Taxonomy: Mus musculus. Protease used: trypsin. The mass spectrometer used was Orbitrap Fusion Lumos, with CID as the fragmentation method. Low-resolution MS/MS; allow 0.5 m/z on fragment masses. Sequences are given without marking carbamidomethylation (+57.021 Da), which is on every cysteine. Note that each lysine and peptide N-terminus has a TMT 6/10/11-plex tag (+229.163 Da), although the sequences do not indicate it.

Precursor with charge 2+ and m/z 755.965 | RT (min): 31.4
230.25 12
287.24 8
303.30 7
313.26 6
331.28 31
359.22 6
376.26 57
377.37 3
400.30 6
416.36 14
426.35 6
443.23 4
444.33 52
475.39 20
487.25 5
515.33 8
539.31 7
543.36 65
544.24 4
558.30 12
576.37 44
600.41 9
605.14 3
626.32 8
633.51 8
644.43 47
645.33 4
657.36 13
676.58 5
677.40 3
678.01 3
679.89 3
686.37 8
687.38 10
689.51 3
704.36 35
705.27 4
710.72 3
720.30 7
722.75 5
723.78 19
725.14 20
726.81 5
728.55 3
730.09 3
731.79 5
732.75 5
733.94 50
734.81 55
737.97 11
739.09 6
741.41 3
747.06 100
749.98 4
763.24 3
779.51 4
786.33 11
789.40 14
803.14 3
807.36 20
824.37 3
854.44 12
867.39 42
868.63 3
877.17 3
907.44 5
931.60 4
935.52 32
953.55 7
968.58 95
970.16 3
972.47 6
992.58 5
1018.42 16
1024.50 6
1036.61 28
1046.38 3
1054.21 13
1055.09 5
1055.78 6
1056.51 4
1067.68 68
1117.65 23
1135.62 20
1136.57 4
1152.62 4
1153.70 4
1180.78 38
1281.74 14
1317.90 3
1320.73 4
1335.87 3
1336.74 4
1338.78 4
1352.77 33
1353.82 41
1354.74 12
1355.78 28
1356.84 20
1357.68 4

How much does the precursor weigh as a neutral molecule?
The value is 1509.915 Da, the product of (m/z − 1.00728) and 2.

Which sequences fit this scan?
TIVTYQTVK
Probability correct: 0.99

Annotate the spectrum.
mz,ion
747.06,precursor-H2O++
968.58,y6
1067.68,y7
543.36,b3
376.26,y1
444.33,b2
644.43,b4
576.37,y3
867.39,y5
1180.78,y8
704.36,y4
935.52,b6
331.28,b1
1036.61,b7
1117.65,b8-H2O
807.36,b5
1135.62,b8
475.39,y2
789.40,b5-H2O
416.36,a2
558.30,y3-H2O
687.38,y4-NH3
686.37,y4-H2O
515.33,a3
626.32,b4-H2O
303.30,a1
359.22,y1-NH3
426.35,b2-H2O
1136.57,b8 isotope
705.27,y4 isotope
645.33,b4 isotope
544.24,b3 isotope
779.51,a5
377.37,y1 isotope